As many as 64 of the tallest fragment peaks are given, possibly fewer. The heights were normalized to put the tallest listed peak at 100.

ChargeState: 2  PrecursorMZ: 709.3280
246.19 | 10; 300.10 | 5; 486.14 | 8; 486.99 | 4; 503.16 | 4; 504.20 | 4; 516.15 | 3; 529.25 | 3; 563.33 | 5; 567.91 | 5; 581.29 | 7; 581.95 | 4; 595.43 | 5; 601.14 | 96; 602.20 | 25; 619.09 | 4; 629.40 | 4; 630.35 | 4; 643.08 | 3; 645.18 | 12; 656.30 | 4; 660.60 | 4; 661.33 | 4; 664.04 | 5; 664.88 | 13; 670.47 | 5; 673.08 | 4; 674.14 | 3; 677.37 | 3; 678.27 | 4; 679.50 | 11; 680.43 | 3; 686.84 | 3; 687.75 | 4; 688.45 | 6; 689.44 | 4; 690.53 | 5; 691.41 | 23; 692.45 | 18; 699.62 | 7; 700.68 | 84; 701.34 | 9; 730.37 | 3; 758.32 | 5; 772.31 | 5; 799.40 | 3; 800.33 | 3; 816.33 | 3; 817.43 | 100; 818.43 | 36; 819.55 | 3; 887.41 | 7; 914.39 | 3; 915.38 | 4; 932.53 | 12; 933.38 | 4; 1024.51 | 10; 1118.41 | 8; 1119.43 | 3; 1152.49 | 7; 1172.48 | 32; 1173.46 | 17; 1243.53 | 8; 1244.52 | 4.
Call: C(pyrocam)RGEDSKVQEAR, probability 75%
Peak labels:
246.19	y2
300.10	b2
486.14	b4
486.99	b4 iso1
503.16	y4
601.14	b5
700.68	p-H2O^2+
730.37	y6
816.33	b7
817.43	y7
818.43	y7 iso1
887.41	a8
914.39	y8-H2O
915.38	b8
932.53	y8
933.38	y8 iso1
1118.41	y10
1119.43	y10 iso1
1172.48	b10
1173.46	b10 iso1
1243.53	b11
1244.52	b11 iso1

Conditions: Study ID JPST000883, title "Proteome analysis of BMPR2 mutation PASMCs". The sample is from Mus musculus. The proteins were cleaved with trypsin. The instrument used was Orbitrap Fusion ETD. The fragment scans are low resolution (about ±0.5 m/z).